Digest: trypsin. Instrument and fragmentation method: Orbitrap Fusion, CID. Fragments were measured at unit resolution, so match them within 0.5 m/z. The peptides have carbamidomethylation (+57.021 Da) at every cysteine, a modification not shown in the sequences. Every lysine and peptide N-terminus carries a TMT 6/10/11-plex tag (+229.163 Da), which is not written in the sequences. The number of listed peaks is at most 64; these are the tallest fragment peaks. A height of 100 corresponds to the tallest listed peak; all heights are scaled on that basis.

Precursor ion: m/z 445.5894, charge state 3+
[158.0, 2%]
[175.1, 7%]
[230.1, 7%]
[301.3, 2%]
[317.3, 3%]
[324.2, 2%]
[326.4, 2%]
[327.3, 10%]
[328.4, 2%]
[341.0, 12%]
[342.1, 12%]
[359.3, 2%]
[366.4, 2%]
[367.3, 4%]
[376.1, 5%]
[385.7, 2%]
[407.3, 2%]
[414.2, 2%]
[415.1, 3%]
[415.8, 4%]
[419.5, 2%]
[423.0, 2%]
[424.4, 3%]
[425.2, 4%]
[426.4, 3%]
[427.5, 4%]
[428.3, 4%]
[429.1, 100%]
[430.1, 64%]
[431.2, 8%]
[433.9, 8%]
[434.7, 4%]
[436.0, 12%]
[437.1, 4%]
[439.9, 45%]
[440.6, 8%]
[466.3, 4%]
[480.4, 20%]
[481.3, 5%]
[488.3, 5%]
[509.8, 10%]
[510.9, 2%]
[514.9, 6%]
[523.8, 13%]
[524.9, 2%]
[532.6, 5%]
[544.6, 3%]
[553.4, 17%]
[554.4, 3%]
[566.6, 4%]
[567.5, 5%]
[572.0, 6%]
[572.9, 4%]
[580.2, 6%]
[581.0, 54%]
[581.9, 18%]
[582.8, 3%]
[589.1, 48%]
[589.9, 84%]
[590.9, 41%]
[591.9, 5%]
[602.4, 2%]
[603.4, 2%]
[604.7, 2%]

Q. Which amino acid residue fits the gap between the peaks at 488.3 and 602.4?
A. Gap 114.1: asparagine (N), residue mass 114.0.

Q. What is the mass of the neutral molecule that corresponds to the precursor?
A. Subtract 1.00728 from the m/z and multiply the result by 3: 1333.746 Da.

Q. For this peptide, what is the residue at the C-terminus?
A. Arginine, R.

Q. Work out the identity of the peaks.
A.
175.1	y1
509.8	y8++
317.3	b1
488.3	b4
602.4	b5
480.4	b6++
523.8	b7++
581.0	b8++
439.9	precursor-H2O+++

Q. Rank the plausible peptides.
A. SGGGNKSNR
Match probability: 0.99

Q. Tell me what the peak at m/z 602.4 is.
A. At m/z 602.4: b5, corresponding to the first 5 residues (SGGGN), charge 1+.

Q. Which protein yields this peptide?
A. Nucleolar RNA helicase 2 (DDX21, Q9NR30), residues 759 to 767.